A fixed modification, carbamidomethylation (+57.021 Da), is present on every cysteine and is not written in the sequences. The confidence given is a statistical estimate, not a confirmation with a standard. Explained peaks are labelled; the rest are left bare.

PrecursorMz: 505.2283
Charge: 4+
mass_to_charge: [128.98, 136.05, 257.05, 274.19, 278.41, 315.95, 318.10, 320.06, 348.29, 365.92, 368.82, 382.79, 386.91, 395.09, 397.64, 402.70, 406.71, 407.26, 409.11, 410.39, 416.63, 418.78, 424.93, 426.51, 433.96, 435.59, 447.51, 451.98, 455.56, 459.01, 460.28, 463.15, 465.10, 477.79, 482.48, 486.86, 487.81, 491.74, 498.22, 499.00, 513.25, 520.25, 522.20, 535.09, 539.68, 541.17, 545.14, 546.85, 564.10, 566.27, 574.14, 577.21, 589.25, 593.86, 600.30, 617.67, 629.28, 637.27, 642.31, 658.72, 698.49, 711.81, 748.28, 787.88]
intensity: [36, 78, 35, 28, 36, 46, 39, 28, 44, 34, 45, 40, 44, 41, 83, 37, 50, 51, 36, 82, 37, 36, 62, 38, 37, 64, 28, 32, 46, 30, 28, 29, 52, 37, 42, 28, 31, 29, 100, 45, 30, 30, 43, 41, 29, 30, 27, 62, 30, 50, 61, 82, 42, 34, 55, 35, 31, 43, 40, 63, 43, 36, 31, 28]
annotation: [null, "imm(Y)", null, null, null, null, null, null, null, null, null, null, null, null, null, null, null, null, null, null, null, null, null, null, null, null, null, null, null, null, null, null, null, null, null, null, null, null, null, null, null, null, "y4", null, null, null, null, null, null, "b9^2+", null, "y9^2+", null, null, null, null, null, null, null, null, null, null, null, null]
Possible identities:
- ESYEEVKEHVHEM[Oxidation]AER (likely)

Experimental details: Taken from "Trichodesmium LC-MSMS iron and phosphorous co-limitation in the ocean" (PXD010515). The sample was prepared from Trichodesmium erythraeum IMS101. Recorded for this sample: strain: IMS101. Enzymatic digestion was performed using trypsin. The instrument used was Orbitrap Fusion. MS2 resolution: low (0.5 m/z tolerance).